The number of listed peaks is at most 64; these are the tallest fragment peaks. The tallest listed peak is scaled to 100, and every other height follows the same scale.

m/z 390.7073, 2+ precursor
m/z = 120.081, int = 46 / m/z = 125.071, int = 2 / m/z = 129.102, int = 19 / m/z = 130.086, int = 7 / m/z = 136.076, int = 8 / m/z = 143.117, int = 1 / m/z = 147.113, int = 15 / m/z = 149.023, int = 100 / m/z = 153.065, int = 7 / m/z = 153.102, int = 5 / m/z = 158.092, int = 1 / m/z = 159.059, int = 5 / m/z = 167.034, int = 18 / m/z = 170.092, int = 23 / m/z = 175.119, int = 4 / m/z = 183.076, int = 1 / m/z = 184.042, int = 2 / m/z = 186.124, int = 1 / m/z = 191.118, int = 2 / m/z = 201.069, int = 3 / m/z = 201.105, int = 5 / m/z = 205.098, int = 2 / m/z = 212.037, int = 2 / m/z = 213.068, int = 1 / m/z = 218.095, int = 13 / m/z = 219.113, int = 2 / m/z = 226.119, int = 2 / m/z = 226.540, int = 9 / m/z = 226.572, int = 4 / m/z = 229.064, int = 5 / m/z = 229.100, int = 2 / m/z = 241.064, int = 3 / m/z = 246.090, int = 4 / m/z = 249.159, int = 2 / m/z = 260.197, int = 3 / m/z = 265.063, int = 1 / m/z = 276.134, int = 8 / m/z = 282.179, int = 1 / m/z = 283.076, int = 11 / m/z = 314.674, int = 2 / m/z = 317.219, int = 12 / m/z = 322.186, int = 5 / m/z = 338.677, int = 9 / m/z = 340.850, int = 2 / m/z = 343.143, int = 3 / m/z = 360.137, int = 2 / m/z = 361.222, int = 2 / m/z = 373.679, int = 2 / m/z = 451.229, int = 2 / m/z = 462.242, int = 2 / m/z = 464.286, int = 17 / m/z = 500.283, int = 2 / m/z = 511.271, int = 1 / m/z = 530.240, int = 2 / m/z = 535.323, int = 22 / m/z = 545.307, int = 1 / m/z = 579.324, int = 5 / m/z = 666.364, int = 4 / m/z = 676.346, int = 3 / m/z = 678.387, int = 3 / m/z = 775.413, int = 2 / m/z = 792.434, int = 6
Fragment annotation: y(1) = 147.11, y(2) = 260.20, y(3) = 317.22, y(4) = 464.29, y(5) = 535.32, y(6) = 666.36, b(2) = 246.09, y(1)-18 = 129.10, y(1)-17 = 130.09, b(2)-17 = 229.06, a(2) = 218.10, int(AFG) = 276.13, Imm-F = 120.08
Candidates, best first:
1. NMAFGLK, 0.99
Calculated mass: 779.4000 Da; Error: +0.1 ppm; From protein: Sn-glycerol-3-phosphate ABC transporter ATP-binding protein UgpC (CBS1_00715, A0ABX5QPL4); Position in protein: 96-102; Observed mass: 779.400 Da

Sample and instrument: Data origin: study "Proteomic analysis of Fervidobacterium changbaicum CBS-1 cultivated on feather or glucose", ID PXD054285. Species: Fervidobacterium changbaicum. Sample details: strain: CBS-1; genome: CP026721. The proteins underwent trypsin digestion. Spectrometer: Orbitrap Exploris 480.